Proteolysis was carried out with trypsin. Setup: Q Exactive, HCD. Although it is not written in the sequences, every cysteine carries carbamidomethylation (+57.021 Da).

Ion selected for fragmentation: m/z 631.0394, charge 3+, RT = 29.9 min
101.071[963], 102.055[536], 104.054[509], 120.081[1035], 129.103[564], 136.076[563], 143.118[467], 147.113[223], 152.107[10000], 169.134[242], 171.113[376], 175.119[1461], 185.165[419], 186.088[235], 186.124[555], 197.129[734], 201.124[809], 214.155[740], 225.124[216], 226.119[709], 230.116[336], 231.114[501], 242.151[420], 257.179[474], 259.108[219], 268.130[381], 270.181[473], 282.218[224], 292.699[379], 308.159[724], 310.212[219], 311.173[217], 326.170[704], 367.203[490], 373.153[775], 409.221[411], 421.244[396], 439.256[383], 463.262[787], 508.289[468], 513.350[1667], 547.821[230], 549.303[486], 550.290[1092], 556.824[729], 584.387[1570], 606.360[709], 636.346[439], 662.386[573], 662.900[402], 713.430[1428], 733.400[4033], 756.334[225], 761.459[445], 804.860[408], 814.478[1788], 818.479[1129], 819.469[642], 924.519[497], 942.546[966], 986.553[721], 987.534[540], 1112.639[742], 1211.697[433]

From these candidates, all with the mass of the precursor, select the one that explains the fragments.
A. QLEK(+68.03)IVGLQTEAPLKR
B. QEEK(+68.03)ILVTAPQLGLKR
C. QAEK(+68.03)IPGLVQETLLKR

Choice A (QLEK(+68.03)IVGLQTEAPLKR).

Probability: 99%
Peak identities: 175.119: y1 | 513.350: y4 | 257.179: y4 2+ | 584.387: y5 | 292.699: y5 2+ | 713.430: y6 | 814.478: y7 | 942.546: y8 | 1112.639: y10 | 556.824: y10 2+ | 1211.697: y11 | 606.360: y11 2+ | 662.900: y12 2+ | 242.151: b2 | 924.519: y8-H2O | 463.262: y8-NH3 2+ | 547.821: y10-H2O 2+ | 225.124: b2-NH3 | 549.303: b4-H2O | 550.290: b4-NH3 | 662.386: b5-H2O | 761.459: b6-H2O | 818.479: b7-H2O | 819.469: b7-NH3 | 101.071: a1 | 214.155: a2 | 143.118: GL-CO internal | 171.113: GL internal | 230.116: QT internal | 270.181: IVG internal | 282.218: K(+68.03)I-CO internal | 308.159: EK(+68.03)-H2O internal | 310.212: K(+68.03)I internal | 326.170: EK(+68.03) internal | 421.244: LEK(+68.03)-H2O internal | 439.256: LEK(+68.03) internal | 102.055: imm E